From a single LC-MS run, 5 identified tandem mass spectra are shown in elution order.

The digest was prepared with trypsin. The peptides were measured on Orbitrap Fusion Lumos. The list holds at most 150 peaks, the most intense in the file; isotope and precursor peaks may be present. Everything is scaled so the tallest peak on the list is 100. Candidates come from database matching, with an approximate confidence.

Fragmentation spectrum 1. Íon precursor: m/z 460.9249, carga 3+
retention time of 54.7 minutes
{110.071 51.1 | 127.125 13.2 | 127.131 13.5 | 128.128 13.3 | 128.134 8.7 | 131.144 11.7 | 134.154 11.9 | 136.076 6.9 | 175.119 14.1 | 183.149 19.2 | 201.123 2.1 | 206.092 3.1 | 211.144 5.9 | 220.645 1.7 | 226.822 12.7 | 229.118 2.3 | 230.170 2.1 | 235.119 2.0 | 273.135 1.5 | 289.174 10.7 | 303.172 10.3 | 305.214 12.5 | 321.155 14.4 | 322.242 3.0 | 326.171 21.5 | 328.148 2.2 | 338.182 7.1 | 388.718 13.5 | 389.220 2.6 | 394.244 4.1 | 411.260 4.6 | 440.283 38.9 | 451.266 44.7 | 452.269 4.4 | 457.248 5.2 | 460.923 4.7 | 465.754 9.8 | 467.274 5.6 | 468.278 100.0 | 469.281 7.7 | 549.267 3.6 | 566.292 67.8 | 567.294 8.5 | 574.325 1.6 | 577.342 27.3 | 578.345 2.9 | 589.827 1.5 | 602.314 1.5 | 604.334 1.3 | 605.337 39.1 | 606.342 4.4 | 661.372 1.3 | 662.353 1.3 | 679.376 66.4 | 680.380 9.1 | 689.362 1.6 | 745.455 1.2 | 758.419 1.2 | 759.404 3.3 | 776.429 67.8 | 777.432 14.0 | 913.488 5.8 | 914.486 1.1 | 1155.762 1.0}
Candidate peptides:
1) (tmtpro)-YHPLDIYR [0.99]
Mods: a TMTpro tag on the N-terminus | Theoretical neutral mass: 1379.7522 Da | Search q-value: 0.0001
Peak identities: 468.28 b1; 566.29 y4; 776.43 y6; 679.38 y5; 110.07 H immonium; 451.27 y3; 605.34 b2; 440.28 a1; 577.34 a2; 326.17 int. PLD; 183.15 int. PL-CO; 321.16 y2-NH3; 175.12 y1; 777.43 y6+i; 127.13 reporter ion; 388.72 y6²⁺; 128.13 reporter ion; 127.13 reporter ion; 305.21 tag ion; 134.15 reporter ion; 131.14 reporter ion; 303.17 b2²⁺; 465.75 b5²⁺; 680.38 y5+i; 128.13 reporter ion; 567.29 y4+i; 469.28 b1+i; 338.18 y2; 136.08 Y immonium; 211.14 int. PL; 913.49 y7; 457.25 y7²⁺; 460.92 precursor³⁺; 452.27 y3+i; 606.34 b2+i; 549.27 y4-NH3; 759.40 y6-NH3; 578.35 a2+i; 389.22 y6²⁺+i; 229.12 int. LD; 201.12 int. LD-CO; 235.12 int. HP; 602.31 int. PLDIY; 662.35 y5-NH3; 661.37 y5-H2O; 758.42 y6-H2O; 914.49 y7+i

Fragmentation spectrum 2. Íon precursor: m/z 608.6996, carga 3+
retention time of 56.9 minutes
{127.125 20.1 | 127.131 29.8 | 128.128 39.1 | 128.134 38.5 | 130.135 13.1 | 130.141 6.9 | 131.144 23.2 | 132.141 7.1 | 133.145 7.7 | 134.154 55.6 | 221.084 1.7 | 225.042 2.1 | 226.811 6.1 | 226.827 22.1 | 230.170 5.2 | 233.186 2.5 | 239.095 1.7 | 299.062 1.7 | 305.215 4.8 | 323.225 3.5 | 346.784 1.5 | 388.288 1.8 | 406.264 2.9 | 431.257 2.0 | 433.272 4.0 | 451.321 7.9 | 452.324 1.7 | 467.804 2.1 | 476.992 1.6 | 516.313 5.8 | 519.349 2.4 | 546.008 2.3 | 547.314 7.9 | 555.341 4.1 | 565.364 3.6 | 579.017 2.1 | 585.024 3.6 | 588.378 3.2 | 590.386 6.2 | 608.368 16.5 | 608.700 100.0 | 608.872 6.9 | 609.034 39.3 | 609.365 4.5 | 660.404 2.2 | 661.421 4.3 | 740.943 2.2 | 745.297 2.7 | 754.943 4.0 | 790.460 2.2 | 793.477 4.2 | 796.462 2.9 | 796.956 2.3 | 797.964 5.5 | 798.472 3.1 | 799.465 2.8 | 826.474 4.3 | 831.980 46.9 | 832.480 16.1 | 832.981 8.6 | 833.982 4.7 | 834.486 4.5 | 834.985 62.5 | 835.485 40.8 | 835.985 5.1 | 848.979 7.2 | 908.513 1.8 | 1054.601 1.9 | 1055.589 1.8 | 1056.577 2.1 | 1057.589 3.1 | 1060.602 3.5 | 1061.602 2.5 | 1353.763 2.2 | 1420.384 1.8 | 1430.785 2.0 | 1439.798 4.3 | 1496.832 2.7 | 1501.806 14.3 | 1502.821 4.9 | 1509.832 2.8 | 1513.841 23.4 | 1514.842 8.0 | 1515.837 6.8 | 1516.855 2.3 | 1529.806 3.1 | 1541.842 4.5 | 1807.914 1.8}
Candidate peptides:
1) (tmtpro)-TLAAVRDAK(tmtpro)EAA [0.90]
Mods: a TMTpro tag on the N-terminus and a TMTpro tag on K9 | Theoretical neutral mass: 1823.0762 Da | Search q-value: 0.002
Peak identities: 608.70 precursor³⁺; 134.15 reporter ion; 609.03 precursor³⁺+i; 128.13 reporter ion; 128.13 reporter ion; 127.13 reporter ion; 131.14 reporter ion; 127.13 reporter ion; 130.14 reporter ion; 133.15 reporter ion; 132.14 reporter ion; 130.14 reporter ion; 590.39 b3; 516.31 b7²⁺; 305.22 tag ion; 609.37 precursor³⁺+2i; 661.42 b4; 793.48 y5; 406.26 b1; 519.35 b2; 908.51 y6

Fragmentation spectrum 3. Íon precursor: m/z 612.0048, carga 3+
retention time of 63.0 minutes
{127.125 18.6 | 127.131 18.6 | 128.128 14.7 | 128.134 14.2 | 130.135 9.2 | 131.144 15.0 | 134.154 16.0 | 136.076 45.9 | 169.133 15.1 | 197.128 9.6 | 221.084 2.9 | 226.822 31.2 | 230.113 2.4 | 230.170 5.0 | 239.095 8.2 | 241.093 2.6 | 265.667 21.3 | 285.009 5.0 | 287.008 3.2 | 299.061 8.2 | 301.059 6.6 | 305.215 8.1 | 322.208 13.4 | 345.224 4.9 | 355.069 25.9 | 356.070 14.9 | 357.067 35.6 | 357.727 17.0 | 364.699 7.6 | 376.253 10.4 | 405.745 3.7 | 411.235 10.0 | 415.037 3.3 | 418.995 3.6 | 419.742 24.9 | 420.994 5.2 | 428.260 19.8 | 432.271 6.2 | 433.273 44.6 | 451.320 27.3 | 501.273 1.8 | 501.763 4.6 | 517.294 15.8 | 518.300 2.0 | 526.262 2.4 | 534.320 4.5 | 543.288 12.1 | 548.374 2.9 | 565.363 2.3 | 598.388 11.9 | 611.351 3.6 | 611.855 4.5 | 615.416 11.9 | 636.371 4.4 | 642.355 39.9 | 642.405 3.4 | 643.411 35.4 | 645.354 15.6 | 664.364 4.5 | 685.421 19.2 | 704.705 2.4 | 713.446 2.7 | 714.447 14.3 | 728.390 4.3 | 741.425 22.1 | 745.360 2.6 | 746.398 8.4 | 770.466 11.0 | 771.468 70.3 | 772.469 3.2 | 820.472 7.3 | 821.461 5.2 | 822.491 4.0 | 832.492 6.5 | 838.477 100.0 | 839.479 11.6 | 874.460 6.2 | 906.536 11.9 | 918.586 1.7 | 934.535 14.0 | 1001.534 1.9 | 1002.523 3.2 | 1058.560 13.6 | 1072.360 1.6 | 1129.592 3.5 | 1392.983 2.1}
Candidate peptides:
1) (tmtpro)-PDQTQQFSFK(tmtpro) [0.90]
Mods: a TMTpro tag on the N-terminus and a TMTpro tag on K10 | Theoretical neutral mass: 1832.9918 Da | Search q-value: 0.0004
Peak identities: 451.32 y1; 685.42 y3; 127.13 reporter ion; 127.13 reporter ion; 134.15 reporter ion; 517.29 b2; 645.35 b3; 131.14 reporter ion; 128.13 reporter ion; 128.13 reporter ion; 598.39 y2; 130.14 reporter ion; 746.40 b4; 305.22 tag ion; 832.49 y4; 874.46 b5; 728.39 b4-H2O; 1002.52 b6; 518.30 b2+i

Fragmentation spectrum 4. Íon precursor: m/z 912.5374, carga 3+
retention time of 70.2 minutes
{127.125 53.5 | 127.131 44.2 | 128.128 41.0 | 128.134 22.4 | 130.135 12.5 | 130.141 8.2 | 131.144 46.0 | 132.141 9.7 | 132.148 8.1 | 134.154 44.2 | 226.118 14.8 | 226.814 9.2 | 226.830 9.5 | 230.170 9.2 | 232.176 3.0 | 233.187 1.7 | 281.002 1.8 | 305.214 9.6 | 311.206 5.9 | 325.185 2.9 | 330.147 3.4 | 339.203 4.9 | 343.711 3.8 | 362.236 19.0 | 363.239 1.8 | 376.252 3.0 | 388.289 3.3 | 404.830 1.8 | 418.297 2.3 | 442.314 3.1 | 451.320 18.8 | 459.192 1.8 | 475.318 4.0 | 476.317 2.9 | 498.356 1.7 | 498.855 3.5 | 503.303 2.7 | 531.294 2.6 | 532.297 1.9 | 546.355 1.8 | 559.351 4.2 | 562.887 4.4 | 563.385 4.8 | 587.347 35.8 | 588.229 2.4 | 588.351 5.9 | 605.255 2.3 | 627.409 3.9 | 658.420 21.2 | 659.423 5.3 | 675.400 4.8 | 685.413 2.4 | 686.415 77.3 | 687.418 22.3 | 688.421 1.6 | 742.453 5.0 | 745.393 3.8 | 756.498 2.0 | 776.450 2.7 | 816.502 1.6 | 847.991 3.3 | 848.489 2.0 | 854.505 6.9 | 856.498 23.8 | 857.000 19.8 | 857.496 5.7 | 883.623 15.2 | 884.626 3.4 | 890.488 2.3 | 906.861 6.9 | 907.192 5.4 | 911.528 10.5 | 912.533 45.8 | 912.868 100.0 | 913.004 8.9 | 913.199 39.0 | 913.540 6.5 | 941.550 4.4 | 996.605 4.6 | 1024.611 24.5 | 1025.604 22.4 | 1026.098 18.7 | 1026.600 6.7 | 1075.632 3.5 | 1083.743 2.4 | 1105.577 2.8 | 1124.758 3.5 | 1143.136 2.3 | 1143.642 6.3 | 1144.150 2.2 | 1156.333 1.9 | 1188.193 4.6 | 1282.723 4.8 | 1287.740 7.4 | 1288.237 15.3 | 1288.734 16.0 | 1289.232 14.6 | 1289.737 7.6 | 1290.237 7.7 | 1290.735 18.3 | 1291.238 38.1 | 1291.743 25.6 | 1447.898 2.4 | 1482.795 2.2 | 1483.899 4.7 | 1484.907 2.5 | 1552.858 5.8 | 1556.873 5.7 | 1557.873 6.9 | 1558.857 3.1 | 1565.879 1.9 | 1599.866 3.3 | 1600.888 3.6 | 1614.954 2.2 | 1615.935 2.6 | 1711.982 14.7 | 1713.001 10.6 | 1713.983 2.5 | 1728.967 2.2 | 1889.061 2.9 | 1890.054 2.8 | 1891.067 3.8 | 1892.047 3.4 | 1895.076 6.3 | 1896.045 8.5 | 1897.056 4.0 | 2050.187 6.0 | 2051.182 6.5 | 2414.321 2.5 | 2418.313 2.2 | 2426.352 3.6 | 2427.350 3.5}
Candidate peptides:
1) (tmtpro)-GPQVPAGLPMTEEQLK(tmtpro)K(tmtpro) [0.99]
Mods: a TMTpro tag on the N-terminus, a TMTpro tag on K16 and a TMTpro tag on K17 | Theoretical neutral mass: 2734.5873 Da | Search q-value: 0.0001
Peak identities: 912.87 precursor³⁺+i; 686.42 b4; 127.13 reporter ion; 131.14 reporter ion; 912.53 precursor³⁺; 127.13 reporter ion; 134.15 reporter ion; 128.13 reporter ion; 913.20 precursor³⁺+2i; 587.35 b3; 1024.61 b8; 856.50 y9²⁺; 128.13 reporter ion; 687.42 b4+i; 658.42 a4; 857.00 y9²⁺+i; 362.24 b1; 451.32 y1; 883.62 y2; 226.12 int. PQ; 1711.98 y9; 130.14 reporter ion; 132.14 reporter ion; 305.21 tag ion; 130.14 reporter ion; 132.15 reporter ion; 906.86 precursor-NH3³⁺; 854.51 b6; 2051.18 y13+i; 913.54 precursor³⁺+3i; 2050.19 y13; 588.35 b3+i; 857.50 y9²⁺+2i; 907.19 precursor-NH3³⁺+i; 659.42 a4+i; 742.45 y7²⁺; 339.20 int. PAGL; 563.39 y4²⁺+i; 1483.90 y7; 941.55 y11²⁺; 562.89 y4²⁺; 559.35 a3; 627.41 y5²⁺; 1124.76 y4; 498.86 y3²⁺; 330.15 int. PMT; 884.63 y2+i; 847.99 y9-NH3²⁺; 442.31 y2²⁺; 325.19 int. PQV; 1484.91 y7+i; 588.23 int. PMTEE; 1143.14 b16²⁺; 1482.80 b12; 848.49 y9-NH3²⁺+i; 459.19 int. PMTE; 363.24 b1+i; 688.42 b4+2i

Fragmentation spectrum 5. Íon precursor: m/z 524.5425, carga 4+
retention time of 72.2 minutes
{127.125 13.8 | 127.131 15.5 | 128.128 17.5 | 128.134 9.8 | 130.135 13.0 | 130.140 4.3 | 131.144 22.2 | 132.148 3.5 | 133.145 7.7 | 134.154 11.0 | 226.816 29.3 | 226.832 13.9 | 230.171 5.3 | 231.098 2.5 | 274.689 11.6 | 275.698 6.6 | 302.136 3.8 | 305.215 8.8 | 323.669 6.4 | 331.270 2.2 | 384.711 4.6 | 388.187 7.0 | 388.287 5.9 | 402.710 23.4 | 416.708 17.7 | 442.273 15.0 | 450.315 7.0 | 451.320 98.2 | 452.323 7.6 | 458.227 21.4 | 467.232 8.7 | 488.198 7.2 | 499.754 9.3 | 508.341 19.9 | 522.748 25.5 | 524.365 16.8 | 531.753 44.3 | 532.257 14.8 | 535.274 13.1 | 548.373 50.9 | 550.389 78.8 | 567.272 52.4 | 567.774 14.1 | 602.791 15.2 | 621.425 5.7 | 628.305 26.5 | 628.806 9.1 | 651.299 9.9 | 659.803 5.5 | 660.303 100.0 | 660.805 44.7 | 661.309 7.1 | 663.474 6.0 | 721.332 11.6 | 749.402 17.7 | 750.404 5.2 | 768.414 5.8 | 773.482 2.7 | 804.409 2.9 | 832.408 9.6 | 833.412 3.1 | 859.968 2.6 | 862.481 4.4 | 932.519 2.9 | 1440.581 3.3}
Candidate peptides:
1) (tmtpro)-HM(ox)GWTEAADLIVK(tmtpro) [0.99]
Mods: a TMTpro tag on the N-terminus, oxidation on M2 and a TMTpro tag on K13 | Theoretical neutral mass: 2094.1429 Da | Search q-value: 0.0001
Peak identities: 660.30 b9²⁺; 451.32 y1; 550.39 y2; 567.27 b7²⁺; 660.81 b9²⁺+i; 531.75 b6²⁺; 522.75 b6-H2O²⁺; 131.14 reporter ion; 458.23 b5-H2O²⁺; 416.71 b4²⁺; 128.13 reporter ion; 127.13 reporter ion; 602.79 b8²⁺; 442.27 b1; 532.26 b6²⁺+i; 567.77 b7²⁺+i; 127.13 reporter ion; 130.14 reporter ion; 134.15 reporter ion; 651.30 b9-H2O²⁺; 128.13 reporter ion; 832.41 b4; 305.22 tag ion; 467.23 b5²⁺; 133.15 reporter ion; 452.32 y1+i; 661.31 b9²⁺+2i; 275.70 y2²⁺; 323.67 b3²⁺; 663.47 y3; 768.41 b4-CH4SO; 130.14 reporter ion; 302.14 int. TEA; 132.15 reporter ion; 833.41 b4+i; 804.41 a4; 231.10 int. TE